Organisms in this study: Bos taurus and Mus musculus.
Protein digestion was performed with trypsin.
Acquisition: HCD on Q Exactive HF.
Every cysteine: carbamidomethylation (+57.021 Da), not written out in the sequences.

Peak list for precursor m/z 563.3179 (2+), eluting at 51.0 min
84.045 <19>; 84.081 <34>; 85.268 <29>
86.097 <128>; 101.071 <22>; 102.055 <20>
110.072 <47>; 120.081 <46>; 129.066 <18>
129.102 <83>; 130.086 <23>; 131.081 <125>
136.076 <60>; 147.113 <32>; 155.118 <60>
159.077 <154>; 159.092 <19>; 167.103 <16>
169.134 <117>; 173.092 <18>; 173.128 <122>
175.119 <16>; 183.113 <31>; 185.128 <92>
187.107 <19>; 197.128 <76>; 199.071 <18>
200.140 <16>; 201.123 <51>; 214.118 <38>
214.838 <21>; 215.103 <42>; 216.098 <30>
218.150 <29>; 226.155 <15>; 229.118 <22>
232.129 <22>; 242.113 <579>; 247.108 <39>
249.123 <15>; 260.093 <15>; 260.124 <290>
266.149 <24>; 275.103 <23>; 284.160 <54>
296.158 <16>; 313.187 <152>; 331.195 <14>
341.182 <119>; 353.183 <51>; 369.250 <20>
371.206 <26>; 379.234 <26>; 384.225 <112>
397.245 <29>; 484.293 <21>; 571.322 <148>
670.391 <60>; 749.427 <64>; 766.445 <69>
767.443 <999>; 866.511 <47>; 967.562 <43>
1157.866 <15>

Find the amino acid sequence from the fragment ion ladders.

The neutral mass is 1124.621 Da for the 2+ precursor at m/z 563.3179.

Starting from water plus a proton (19.018), the y series reads from the C-terminus:
y1 185.128: +166.110 = R(+10.01)
y2 371.206: +186.078 = W
y3 484.293: +113.087 = L/I
y4 571.322: +87.029 = S
y5 670.391: +99.069 = V
y6 767.443: +97.052 = P
y7 866.511: +99.068 = V
y8 967.562: +101.051 = T
From the last y ion to the whole peptide (MH+): 158.07 = possibly A + S, or G + T

Take a proton (1.007) as the start and read the b series from the N-terminus:
b2 159.077: +158.070 = possibly A + S, or G + T
b3 260.124: +101.047 = T

Putting the steps together: (158.070 Da)TVPVSLWR[+10.0083]. This is not a full sequence. I and L are not distinguished.

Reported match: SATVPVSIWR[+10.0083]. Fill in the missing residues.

SA weighs 158.069, for the gap of 158.070.
Its calculated mass is 1124.622 Da, and the precursor gives 1124.621.

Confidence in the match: 0.99
What each peak is: {"185.128": "y1", "371.206": "y2", "484.293": "y3", "571.322": "y4", "670.391": "y5", "767.443": "y6", "384.225": "y6++", "866.511": "y7", "967.562": "y8", "159.077": "b2", "260.124": "b3", "749.427": "y6-H2O", "242.113": "b3-H2O", "341.182": "b4-H2O", "131.081": "a2", "232.129": "a3", "169.134": "VP-CO internal", "173.092": "AT internal", "173.128": "TV-CO internal", "183.113": "TV-H2O internal", "187.107": "VS internal", "197.128": "VP internal", "201.123": "TV internal", "266.149": "PVS-H2O internal", "284.160": "PVS internal", "397.245": "TVPV internal", "86.097": "imm L/I", "159.092": "imm W"}